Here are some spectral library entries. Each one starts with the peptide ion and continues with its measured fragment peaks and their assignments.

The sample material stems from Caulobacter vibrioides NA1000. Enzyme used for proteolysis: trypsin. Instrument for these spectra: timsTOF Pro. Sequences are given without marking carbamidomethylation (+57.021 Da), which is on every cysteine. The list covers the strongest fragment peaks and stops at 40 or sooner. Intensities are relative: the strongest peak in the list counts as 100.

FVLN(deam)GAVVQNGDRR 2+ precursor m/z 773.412
229.122 / 1
247.141 / 1 b2
331.165 / 1
331.221 / 9 y2
394.184 / 1
420.199 / 2
429.226 / 1 y3-NH3
443.232 / 1
474.263 / 1
486.239 / 1 y4-NH3
532.285 / 1 b5
572.255 / 1
593.804 / 1 y11(2+)
594.792 / 1
603.323 / 1 b6
633.821 / 1
641.832 / 1 y12-NH3(2+)
650.850 / 1
683.373 / 1
702.376 / 1 b7
705.372 / 1
764.900 / 2 prec-NH3(2+)
785.379 / 1
828.418 / 2
926.439 / 1
944.528 / 1
945.507 / 1
1071.567 / 23 y10
1170.566 / 1
1187.585 / 1
1545.817 / 100 prec
P(correct): 0.99